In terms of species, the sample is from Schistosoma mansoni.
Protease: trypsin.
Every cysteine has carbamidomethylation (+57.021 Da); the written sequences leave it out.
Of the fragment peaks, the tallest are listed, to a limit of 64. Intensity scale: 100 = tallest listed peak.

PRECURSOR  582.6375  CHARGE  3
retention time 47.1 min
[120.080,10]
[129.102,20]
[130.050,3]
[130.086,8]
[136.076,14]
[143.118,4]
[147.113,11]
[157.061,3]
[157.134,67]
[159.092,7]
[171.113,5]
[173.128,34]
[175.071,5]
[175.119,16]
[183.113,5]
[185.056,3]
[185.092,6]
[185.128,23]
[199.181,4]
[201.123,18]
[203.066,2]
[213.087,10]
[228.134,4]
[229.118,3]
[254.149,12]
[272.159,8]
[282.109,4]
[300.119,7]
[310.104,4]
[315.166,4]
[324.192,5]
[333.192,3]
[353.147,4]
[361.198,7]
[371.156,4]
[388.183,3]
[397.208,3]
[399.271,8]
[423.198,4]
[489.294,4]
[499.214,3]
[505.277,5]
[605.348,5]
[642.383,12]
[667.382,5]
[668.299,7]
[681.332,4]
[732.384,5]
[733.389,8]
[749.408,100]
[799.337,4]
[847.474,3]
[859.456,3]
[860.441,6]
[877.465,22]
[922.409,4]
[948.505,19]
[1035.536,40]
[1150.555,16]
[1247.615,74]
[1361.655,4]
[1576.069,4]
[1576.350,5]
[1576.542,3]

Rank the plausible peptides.
AISLNPDSAQPYKWR
ID confidence: 99%
Alternative assignments: none

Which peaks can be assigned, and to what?
136.08: imm. Y
157.13: a2
159.09: imm. W
173.13: int IS-CO
175.07: int DS-CO
175.12: y1
183.11: int IS-H2O
185.06: int DS-H2O
185.09: int PD-CO
185.13: b2
201.12: int IS
203.07: int DS
213.09: int PD
228.13: int LN
254.15: b3-H2O
272.16: b3
282.11: int PDS-H2O
300.12: int PDS
315.17: int SLN
361.20: y2
371.16: int PDSA
489.29: y3
499.21: int PDSAQ
681.33: y11^2
732.38: y5-NH3
749.41: y5
860.44: y6-NH3
877.47: y6
948.51: y7
1035.54: y8
1150.56: y9
1247.62: y10
1361.66: y11

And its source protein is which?
Putative heat shock protein 70 (Hsp70)-interacting protein (G4VJJ1), residues 161 to 175.

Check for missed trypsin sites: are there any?
Missed cleavages: 1; C-terminal to K13.

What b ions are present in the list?
b2 and b3.

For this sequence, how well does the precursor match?
Referenced to the computed m/z of 582.6372, the error is +0.6 ppm.